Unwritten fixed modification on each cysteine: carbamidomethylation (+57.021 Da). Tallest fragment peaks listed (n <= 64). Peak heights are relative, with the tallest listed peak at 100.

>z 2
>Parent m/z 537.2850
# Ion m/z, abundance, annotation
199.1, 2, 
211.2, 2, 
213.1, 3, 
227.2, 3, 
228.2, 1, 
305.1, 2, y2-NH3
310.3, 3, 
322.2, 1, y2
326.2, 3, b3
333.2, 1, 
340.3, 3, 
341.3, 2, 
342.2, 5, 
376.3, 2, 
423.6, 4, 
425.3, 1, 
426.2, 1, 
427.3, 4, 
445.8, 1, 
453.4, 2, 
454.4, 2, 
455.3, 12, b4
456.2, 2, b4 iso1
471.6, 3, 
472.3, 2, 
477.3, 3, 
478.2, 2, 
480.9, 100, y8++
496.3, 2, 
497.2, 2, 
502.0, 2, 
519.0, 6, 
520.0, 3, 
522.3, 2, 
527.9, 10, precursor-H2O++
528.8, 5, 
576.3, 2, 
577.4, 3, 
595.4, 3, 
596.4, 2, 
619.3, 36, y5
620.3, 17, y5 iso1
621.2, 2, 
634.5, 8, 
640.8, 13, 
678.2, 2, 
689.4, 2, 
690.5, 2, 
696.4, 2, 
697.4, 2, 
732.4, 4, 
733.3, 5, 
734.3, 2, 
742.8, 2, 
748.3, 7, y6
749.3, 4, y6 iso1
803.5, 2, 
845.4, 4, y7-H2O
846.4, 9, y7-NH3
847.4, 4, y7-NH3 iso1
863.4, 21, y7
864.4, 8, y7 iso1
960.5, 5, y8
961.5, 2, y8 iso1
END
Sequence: LPDEPSLFR
Confidence: 99%
Mods: none
Calculated monoisotopic mass: 1072.5553 Da
Error: +0.1 ppm
Intensity explained: 66%
Bonds covered: 5 of 8
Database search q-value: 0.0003
From protein: Nudix hydrolase domain-containing protein (KP509_09G087200, A0A8T2U4F5)
Location: 30-38
Organism: Ceratopteris richardii
Measured neutral mass: 1072.555 Da
Residues the ladder does not order: P5-L7, F8-R9

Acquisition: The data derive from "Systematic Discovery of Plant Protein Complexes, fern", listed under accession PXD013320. Source organism: Ceratopteris richardii. Recorded for this sample: run type: fraction series; material: frond extract; extract: native extract, size exclusion chromatography. Enzymatic digestion was performed using trypsin. The instrument was Orbitrap Fusion. MS2 resolution: low (0.5 m/z tolerance).